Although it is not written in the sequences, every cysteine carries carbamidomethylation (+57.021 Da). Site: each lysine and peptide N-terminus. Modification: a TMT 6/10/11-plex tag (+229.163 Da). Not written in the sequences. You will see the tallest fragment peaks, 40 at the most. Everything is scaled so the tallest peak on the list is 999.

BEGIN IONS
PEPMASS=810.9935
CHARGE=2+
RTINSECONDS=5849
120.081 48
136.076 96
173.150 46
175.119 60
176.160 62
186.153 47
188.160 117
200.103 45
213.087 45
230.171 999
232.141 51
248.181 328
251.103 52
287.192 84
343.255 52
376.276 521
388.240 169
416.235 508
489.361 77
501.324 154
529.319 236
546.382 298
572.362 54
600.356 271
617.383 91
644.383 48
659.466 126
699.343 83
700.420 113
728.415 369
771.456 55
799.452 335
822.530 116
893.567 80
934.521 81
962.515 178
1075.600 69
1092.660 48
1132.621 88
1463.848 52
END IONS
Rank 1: GEIAQAYIGLK (prob. 0.99)
Chemical formula: C69[13C]8H127N15[15N]2O20
Precursor mass error: +4.4 ppm
Matched intensity: 81%
Taxon: Mus musculus
Observed mass: 1619.972 Da
Residues the ladder does not order: none
Peak assignments: 136.08 Y immonium | 200.10 internal AQ | 230.17 intact tag | 287.19 b1 | 376.28 y1 | 388.24 a2 | 416.24 b2 | 489.36 y2 | 501.32 a3 | 529.32 b3 | 546.38 y3 | 572.36 a4 | 600.36 b4 | 659.47 y4 | 700.42 a5 | 728.42 b5 | 771.46 a6 | 799.45 b6 | 822.53 y5 | 893.57 y6 | 934.52 a7 | 962.52 b7 | 1075.60 b8 | 1092.66 y8 | 1132.62 b9

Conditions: In terms of species, the sample is from Mus musculus. Experimental condition: material: spinal cord, Triton X-100 insoluble fraction; extract: 0.5% Triton X-100 insoluble fraction. The digestion used trypsin. Spectrometer: Orbitrap Fusion Lumos.